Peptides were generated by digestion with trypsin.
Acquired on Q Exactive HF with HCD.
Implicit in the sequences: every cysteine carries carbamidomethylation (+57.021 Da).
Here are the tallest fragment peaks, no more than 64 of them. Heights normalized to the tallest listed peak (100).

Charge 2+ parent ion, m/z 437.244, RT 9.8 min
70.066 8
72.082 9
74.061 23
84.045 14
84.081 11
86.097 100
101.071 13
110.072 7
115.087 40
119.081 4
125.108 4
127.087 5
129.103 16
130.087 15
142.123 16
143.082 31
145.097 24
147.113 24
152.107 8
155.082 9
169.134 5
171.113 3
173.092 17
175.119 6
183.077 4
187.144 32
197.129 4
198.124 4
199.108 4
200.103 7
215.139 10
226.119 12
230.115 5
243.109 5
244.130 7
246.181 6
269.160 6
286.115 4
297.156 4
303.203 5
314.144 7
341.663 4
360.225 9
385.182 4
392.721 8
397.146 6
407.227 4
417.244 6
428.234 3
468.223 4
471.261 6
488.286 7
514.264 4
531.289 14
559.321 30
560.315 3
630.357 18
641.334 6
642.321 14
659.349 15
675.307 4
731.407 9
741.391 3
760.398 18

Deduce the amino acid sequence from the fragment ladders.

Neutral precursor mass: 872.473 Da, from m/z 437.244 at charge 2+.

y series read C-terminus first; origin at water plus a proton (19.018):
y1 147.113: +128.095 = K
y2 246.181: +99.068 = V
y3 360.225: +114.044 = N
y4 488.286: +128.061 = Q
y5 559.321: +71.035 = A
y6 630.357: +71.036 = A
y7 731.407: +101.050 = T
Final y -> MH+: 142.07 = possibly A + A

The b ladder begins at 1.007 (a proton) and is read from the N-terminus:
b2 143.082: +142.075 = possibly A + A
b3 244.130: +101.048 = T
b? 514.264: +270.134 = possibly N + R (order not shown)
From the last b ion up to MH+ less water: 341.21 = an unresolved gap

Putting the steps together: <gap 142.075>TAAQNVK. This is not a full sequence.

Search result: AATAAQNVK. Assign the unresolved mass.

AA accounts for the 142.075 gap (calc. 142.074).
Whole peptide: calculated 872.472 Da, measured 872.473.

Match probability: 99%
What each peak is: 72.082 is immonium V, 74.061 is immonium T, 84.045 is immonium Q-NH3, 84.081 is immonium K-NH3, 101.071 is immonium Q, 115.087 is a2+, 129.103 is y1-H2O+, 130.087 is y1-NH3+, 143.082 is b2+, 147.113 is y1+, 226.119 is b3-H2O+, 244.130 is b3+, 246.181 is y2+, 297.156 is b4-H2O+, 314.144 is internal-AQN, 360.225 is y3+, 385.182 is internal-AAQN, 392.721 is y8-H2O++, 428.234 is precursor-H2O++, 471.261 is y4-NH3+, 488.286 is y4+, 514.264 is b6+, 559.321 is y5+, 630.357 is y6+, 731.407 is y7+